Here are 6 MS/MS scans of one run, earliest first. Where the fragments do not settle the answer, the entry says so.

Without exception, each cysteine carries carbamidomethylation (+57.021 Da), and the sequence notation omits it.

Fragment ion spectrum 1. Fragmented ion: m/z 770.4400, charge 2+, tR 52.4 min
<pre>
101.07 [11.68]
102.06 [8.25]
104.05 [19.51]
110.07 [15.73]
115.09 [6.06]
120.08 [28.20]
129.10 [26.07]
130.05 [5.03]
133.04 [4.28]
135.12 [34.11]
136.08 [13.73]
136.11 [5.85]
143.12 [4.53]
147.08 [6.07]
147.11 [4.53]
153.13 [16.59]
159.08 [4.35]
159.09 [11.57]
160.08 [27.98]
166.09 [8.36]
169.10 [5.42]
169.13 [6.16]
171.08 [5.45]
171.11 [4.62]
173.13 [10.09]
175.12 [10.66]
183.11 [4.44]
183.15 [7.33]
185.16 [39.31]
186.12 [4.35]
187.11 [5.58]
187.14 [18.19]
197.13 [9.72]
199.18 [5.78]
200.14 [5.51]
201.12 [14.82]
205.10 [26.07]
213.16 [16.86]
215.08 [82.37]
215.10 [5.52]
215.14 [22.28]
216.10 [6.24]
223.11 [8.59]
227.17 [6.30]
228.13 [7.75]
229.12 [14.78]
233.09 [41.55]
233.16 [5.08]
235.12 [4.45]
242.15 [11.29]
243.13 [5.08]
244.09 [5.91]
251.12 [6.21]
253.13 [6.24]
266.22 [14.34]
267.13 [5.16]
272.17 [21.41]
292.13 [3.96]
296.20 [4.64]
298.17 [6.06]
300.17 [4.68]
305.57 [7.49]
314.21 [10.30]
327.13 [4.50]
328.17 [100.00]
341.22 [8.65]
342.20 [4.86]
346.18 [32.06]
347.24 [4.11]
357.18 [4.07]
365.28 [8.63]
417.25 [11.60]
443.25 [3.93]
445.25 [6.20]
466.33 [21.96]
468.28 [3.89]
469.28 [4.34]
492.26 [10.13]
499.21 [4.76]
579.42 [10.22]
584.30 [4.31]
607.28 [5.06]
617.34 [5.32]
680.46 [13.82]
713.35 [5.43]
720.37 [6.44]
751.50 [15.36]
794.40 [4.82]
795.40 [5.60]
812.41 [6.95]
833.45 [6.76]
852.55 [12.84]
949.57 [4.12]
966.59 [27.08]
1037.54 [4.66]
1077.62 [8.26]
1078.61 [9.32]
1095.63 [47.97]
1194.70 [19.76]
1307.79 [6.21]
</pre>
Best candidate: MTLVENTATLTVLK[Label:13C(6)], confident
Modified residues: a heavy SILAC label on K14 | Share of listed intensity explained: 64% | Measured neutral mass: 1538.865 Da
Assignments: [(102.06, "immonium E"), (104.05, "immonium M"), (135.12, "y1-H2O"), (136.11, "y1-NH3"), (153.13, "y1"), (173.13, "internal TV-CO"), (183.11, "internal TV-H2O"), (185.16, "internal LV-CO"), (187.14, "internal TL-CO"), (197.13, "internal TL-H2O"), (201.12, "internal TV"), (205.10, "a2"), (213.16, "internal LV"), (215.08, "b2-H2O"), (215.14, "internal TL"), (216.10, "internal NT"), (229.12, "internal VE"), (233.09, "b2"), (244.09, "internal EN"), (266.22, "y2"), (296.20, "internal TLV-H2O"), (314.21, "internal TLV"), (328.17, "b3-H2O"), (342.20, "internal LVE"), (346.18, "b3"), (365.28, "y3"), (417.25, "a4"), (443.25, "internal TLVE"), (445.25, "b4"), (466.33, "y4"), (579.42, "y5"), (680.46, "y6"), (751.50, "y7"), (852.55, "y8"), (949.57, "y9-NH3"), (966.59, "y9"), (1077.62, "y10-H2O"), (1078.61, "y10-NH3"), (1095.63, "y10"), (1194.70, "y11"), (1307.79, "y12")]

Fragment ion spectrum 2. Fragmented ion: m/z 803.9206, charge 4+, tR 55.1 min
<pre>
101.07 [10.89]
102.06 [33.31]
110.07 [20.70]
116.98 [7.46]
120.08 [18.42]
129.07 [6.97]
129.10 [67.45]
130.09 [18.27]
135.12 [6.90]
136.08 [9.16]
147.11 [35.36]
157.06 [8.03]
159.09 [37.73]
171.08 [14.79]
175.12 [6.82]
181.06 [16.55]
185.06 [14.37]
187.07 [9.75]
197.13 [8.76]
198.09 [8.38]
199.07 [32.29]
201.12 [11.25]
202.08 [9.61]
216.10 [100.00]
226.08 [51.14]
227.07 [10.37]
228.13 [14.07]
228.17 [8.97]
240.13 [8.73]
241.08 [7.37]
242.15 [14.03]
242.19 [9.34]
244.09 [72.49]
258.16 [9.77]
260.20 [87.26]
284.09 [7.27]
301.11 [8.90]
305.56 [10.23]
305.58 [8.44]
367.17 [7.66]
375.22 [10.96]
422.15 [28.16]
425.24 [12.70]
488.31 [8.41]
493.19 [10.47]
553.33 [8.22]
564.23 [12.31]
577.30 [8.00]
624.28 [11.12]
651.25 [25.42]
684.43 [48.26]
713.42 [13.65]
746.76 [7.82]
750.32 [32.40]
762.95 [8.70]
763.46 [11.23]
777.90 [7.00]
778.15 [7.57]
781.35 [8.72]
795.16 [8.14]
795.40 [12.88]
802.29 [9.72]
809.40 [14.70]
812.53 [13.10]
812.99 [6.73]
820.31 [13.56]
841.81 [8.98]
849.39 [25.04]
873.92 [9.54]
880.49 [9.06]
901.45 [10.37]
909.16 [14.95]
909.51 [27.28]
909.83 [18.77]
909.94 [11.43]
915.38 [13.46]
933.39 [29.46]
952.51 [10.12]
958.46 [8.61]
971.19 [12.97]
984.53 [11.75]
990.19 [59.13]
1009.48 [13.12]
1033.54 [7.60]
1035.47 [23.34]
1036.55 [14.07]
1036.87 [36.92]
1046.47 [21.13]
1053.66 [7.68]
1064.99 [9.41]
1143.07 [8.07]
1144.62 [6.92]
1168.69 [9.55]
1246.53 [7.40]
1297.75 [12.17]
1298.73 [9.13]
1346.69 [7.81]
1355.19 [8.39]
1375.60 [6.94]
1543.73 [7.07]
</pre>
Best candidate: NEGGESDWVRTEEVVVKEDLQKPVLDLK selected as M+1, confident
Modified residues: none | Share of listed intensity explained: 47% | Measured neutral mass: 3211.653 Da (M+1 peak)
Assignments: [(101.07, "immonium Q"), (102.06, "immonium E"), (129.10, "y1-H2O"), (130.09, "y1-NH3"), (147.11, "y1"), (159.09, "immonium W"), (216.10, "a2"), (226.08, "b2-H2O"), (227.07, "b2-NH3"), (242.19, "y2-H2O"), (244.09, "b2"), (260.20, "y2"), (284.09, "b3-NH3"), (301.11, "b3"), (375.22, "y3"), (425.24, "internal PVLD"), (488.31, "y4"), (684.43, "y6"), (713.42, "y12^2+"), (746.76, "y19^3+"), (762.95, "y13^2+"), (763.46, "y13^2+ iso1"), (812.53, "y7"), (841.81, "y21^3+"), (909.16, "y23^3+"), (971.19, "y25^3+"), (990.19, "y26^3+"), (1053.66, "y9"), (1168.69, "y10"), (1297.75, "y11")]

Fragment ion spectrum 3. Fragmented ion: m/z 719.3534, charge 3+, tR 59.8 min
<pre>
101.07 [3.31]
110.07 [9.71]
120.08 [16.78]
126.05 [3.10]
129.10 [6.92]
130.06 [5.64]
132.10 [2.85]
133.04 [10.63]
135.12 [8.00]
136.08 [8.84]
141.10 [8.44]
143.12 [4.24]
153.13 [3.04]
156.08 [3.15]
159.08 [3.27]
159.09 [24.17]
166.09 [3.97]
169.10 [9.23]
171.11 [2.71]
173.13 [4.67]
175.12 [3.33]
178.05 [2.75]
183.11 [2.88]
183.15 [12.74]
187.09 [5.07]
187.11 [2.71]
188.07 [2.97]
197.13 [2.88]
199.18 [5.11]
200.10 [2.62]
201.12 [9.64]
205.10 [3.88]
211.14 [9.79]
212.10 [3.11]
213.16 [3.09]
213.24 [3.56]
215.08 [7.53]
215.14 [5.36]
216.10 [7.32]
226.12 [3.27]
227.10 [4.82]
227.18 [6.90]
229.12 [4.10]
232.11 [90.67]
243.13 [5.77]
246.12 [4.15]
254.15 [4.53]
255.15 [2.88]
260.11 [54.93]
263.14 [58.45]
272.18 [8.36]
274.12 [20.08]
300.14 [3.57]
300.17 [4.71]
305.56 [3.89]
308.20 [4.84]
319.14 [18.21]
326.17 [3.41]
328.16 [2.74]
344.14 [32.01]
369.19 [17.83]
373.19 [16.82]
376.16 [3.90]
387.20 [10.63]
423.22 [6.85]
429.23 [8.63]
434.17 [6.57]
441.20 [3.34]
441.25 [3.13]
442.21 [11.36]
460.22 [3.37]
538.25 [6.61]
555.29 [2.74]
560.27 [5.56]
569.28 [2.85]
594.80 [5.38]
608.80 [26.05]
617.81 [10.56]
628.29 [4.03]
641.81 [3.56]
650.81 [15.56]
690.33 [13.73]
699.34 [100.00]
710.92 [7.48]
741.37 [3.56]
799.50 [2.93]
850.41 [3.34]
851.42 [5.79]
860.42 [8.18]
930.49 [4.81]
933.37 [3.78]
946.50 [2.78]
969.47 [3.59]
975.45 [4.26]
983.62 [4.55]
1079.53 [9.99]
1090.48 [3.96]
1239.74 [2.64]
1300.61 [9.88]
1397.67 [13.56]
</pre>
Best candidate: CVLSWLPPLDDGGAKIDHY, confident
Modified residues: only the fixed ones | Share of listed intensity explained: 63% | Measured neutral mass: 2155.038 Da
Assignments: [(110.07, "immonium H"), (133.04, "a1"), (136.08, "immonium Y"), (159.09, "immonium W"), (173.13, "internal LS-CO"), (183.11, "internal LS-H2O"), (183.15, "internal LP-CO"), (201.12, "internal LS"), (211.14, "internal LP"), (213.16, "internal VL"), (229.12, "internal LD"), (232.11, "a2"), (246.12, "internal SW-CO"), (260.11, "b2"), (272.18, "internal WL-CO"), (274.12, "internal SW"), (300.17, "internal WL"), (308.20, "internal LPP"), (319.14, "y2"), (326.17, "internal PLD"), (344.14, "internal LDD"), (369.19, "internal LSW-H2O"), (373.19, "b3"), (387.20, "internal LSW"), (423.22, "internal PPLD"), (434.17, "y3"), (441.20, "internal PLDD"), (442.21, "b4-H2O"), (460.22, "b4"), (538.25, "internal PPLDD"), (628.29, "b5-H2O"), (641.81, "y12-H2O^2+"), (650.81, "y12^2+"), (690.33, "y13-H2O^2+"), (699.34, "y13^2+"), (741.37, "b6-H2O"), (860.42, "y8"), (975.45, "y9"), (1090.48, "y10"), (1300.61, "y12"), (1397.67, "y13")]

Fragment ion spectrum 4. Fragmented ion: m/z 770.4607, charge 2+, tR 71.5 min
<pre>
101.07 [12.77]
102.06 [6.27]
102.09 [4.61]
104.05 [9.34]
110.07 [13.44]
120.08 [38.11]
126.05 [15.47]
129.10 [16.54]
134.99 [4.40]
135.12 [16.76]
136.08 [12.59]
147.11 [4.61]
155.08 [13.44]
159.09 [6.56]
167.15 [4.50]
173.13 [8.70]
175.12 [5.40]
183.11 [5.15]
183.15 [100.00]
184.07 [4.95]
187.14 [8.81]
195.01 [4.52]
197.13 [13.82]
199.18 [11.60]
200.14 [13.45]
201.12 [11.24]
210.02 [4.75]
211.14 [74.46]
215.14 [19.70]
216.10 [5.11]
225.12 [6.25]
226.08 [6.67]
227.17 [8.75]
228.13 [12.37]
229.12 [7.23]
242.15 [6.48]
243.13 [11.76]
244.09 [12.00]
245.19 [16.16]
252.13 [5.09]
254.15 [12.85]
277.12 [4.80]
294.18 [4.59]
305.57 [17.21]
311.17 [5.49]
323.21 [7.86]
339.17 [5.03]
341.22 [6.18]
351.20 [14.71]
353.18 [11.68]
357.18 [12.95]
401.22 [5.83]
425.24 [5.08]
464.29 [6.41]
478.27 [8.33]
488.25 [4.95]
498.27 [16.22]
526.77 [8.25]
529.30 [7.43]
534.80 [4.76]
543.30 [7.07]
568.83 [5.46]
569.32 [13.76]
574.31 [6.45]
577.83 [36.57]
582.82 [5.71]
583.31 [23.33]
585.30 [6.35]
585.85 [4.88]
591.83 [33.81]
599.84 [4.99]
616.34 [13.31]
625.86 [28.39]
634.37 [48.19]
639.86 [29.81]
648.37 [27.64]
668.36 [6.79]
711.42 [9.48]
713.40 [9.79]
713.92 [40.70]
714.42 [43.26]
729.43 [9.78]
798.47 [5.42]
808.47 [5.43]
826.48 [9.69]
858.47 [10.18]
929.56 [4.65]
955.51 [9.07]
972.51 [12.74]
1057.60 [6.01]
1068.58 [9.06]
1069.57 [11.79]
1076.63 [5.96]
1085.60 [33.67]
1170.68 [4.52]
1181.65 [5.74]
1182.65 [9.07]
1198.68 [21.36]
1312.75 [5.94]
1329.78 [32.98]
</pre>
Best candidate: IPPGVFSKLENLLL, confident
Modified residues: none | Share of listed intensity explained: 47% | Measured neutral mass: 1538.907 Da
Assignments: [(102.06, "immonium E"), (120.08, "immonium F"), (183.15, "a2"), (211.14, "b2"), (227.17, "y2-H2O"), (245.19, "y2"), (252.13, "internal PPG"), (254.15, "internal PGV"), (339.17, "internal LEN-H2O"), (341.22, "internal NLL"), (351.20, "internal PPGV"), (357.18, "internal LEN"), (401.22, "internal PGVF"), (464.29, "b5"), (488.25, "internal PGVFS"), (498.27, "internal PPGVF"), (534.80, "b10^2+"), (582.82, "b11-H2O^2+"), (583.31, "b11-NH3^2+"), (585.30, "internal PPGVFS"), (591.83, "b11^2+"), (616.34, "internal PGVFSK"), (639.86, "b12-NH3^2+"), (648.37, "b12^2+"), (713.92, "y13^2+"), (714.42, "y13^2+ iso1"), (808.47, "b8-H2O"), (826.48, "b8"), (929.56, "y8"), (1076.63, "y9"), (1182.65, "b11"), (1312.75, "y12-NH3"), (1329.78, "y12")]

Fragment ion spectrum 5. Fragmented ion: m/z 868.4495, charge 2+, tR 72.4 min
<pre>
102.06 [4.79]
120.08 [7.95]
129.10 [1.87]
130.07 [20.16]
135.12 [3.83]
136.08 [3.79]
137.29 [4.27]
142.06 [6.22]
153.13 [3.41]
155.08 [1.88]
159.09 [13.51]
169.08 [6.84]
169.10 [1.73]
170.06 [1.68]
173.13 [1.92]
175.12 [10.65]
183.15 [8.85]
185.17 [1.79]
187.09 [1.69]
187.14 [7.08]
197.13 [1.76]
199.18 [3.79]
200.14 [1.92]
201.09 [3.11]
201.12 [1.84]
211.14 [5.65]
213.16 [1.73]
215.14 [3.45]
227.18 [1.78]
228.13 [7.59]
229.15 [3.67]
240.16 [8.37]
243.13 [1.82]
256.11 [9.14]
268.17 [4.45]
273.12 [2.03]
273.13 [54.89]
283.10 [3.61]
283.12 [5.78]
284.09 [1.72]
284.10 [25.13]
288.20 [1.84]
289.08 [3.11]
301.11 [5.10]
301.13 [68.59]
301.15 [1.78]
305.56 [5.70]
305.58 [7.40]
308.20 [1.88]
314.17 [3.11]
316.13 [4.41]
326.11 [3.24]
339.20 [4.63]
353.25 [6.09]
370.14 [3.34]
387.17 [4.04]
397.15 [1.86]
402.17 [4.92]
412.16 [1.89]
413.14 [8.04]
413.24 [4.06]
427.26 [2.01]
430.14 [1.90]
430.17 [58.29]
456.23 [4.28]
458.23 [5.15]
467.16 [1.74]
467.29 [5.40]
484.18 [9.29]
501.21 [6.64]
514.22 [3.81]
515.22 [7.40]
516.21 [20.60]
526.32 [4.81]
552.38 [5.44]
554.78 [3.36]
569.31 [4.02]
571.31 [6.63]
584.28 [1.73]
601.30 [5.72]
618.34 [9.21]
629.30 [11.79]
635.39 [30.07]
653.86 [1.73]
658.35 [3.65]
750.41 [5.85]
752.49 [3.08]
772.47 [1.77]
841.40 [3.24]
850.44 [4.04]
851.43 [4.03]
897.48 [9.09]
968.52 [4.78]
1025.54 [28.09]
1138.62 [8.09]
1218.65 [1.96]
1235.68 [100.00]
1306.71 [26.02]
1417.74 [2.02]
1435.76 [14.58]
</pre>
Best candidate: NWEAPLGAFDSFLLR, fairly confident
Modified residues: none | Share of listed intensity explained: 67% | Measured neutral mass: 1734.884 Da
Assignments: [(102.06, "immonium E"), (120.08, "immonium F"), (159.09, "immonium W"), (169.10, "internal AP"), (175.12, "y1"), (183.15, "internal PL-CO"), (199.18, "internal LL-CO"), (201.09, "internal EA"), (211.14, "internal PL"), (227.18, "internal LL"), (268.17, "internal PLG"), (273.13, "a2"), (283.12, "b2-H2O"), (284.10, "b2-NH3"), (288.20, "y2"), (301.13, "b2"), (316.13, "internal WE"), (339.20, "internal APLG"), (387.17, "internal WEA"), (412.16, "b3-H2O"), (413.14, "b3-NH3"), (430.17, "b3"), (484.18, "b4-NH3"), (501.21, "b4"), (618.34, "y11^2+"), (635.39, "y5"), (653.86, "y12^2+"), (750.41, "y6"), (897.48, "y7"), (968.52, "y8"), (1025.54, "y9"), (1138.62, "y10"), (1218.65, "y11-NH3"), (1235.68, "y11"), (1306.71, "y12"), (1417.74, "y13-H2O"), (1435.76, "y13")]

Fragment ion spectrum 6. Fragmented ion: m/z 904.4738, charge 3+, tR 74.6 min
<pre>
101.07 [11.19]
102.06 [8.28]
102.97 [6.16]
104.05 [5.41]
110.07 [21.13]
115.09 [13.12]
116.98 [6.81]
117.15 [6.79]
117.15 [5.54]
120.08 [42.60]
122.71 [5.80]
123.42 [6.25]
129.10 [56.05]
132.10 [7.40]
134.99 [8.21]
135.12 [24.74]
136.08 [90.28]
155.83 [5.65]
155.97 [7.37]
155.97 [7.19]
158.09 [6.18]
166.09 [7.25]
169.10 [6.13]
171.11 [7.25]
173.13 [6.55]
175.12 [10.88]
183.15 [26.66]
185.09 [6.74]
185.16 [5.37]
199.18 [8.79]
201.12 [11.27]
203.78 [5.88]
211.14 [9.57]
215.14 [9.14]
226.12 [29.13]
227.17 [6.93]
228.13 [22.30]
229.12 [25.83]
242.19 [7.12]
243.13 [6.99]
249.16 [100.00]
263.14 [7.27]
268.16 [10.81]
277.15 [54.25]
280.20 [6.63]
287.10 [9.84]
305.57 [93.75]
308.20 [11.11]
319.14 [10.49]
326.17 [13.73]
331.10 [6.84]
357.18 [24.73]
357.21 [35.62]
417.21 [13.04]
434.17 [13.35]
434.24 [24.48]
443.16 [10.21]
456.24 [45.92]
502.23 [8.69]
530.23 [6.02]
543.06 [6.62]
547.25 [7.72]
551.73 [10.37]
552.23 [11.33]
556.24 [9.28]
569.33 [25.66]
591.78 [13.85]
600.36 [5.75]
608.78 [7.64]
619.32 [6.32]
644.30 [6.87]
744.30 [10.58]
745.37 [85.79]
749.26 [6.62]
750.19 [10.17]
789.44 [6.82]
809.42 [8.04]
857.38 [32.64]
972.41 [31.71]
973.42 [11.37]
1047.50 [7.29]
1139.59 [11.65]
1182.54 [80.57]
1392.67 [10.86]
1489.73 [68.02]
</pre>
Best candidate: YLRLDGNFLKPPIPLDLMMCFR selected as M+2, leaning; alternatively YLRLDGN[Deamidated]FLKPPIPLDLMMCFR selected as M+1, doubtful
The 1 Da shift has two readings: isotope or deamidation.
Measured neutral mass: 2710.400 Da (M+2 peak)
Assignments, taking the likeliest candidate: [(104.05, "immonium M"), (120.08, "immonium F"), (136.08, "immonium Y"), (158.09, "y1-NH3"), (175.12, "y1"), (183.15, "internal PI-CO"), (201.12, "internal LD-CO"), (211.14, "internal PI"), (229.12, "internal LD"), (242.19, "internal LK"), (249.16, "a2"), (277.15, "b2"), (287.10, "internal DGN"), (308.20, "internal PPI"), (319.14, "internal GNF"), (326.17, "internal PLD"), (434.17, "internal DGNF"), (591.78, "y9^2+"), (744.30, "y5"), (745.37, "y12^2+"), (809.42, "y13^2+"), (857.38, "y6"), (972.41, "y7"), (1182.54, "y9"), (1392.67, "y11"), (1489.73, "y12")]

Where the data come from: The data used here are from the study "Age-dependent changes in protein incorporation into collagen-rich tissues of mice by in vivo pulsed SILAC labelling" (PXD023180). The sample originates from Mus musculus. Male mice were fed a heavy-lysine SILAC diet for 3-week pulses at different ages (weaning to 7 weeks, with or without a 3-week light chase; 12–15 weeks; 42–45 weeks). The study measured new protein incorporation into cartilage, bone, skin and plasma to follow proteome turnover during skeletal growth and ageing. Conditions of this sample: treatment: pulsed SILAC heavy lysine diet. Proteins were digested with trypsin. Method used for fragmentation: HCD.